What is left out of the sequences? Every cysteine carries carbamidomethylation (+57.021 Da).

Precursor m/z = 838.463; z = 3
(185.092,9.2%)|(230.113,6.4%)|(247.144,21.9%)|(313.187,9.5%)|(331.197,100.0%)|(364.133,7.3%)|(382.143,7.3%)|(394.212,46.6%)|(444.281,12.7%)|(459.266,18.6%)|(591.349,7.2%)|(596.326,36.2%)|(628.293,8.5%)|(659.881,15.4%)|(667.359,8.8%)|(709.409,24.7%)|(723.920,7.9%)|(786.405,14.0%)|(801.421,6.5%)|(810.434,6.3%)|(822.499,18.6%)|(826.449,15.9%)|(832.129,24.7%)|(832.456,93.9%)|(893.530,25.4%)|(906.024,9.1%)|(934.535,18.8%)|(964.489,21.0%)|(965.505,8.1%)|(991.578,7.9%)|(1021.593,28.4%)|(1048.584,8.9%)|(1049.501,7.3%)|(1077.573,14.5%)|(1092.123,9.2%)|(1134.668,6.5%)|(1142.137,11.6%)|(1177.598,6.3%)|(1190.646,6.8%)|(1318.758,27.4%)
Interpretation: QTTSNLGHLNKPSIQALIHGLNR with an M+1 precursor
How sure: 90%
Formula: C108H182N36O33
From protein: 26S proteasome non-ATPase regulatory subunit 14 (PSMD14, O00487)
Position in protein: 176-198
Precursor neutral mass: 2512.367 Da (M+1 peak)
Order taken from the database: Q1-T2, T3-L6, H8-K11, P12-S13, G20-R23
Marked peaks:
832.46  precursor-17^3+
596.33  y5
1021.59  y9
1318.76  y12
893.53  y8
709.41  y6
832.13  precursor-18^3+
934.54  y17^2+
822.50  y7
459.27  y4
659.88  y12^2+
1142.14  y21^2+
313.19  internal KPS
185.09  internal PS
906.02  y16^2+
628.29  b6-17
1049.50  b10-17
801.42  b15-18^2+
1134.67  y10
230.11  b2
1177.60  b11-17
810.43  b15^2+

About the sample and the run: Sample organism: Homo sapiens. Conditions of this sample: run type: fraction series; strain: MHCC97H; material: cells; health: hepatocellular carcinoma; method: Q Exactive, data-dependent LC-MS/MS; fraction: fraction 20. Fragment ions were generated by HCD.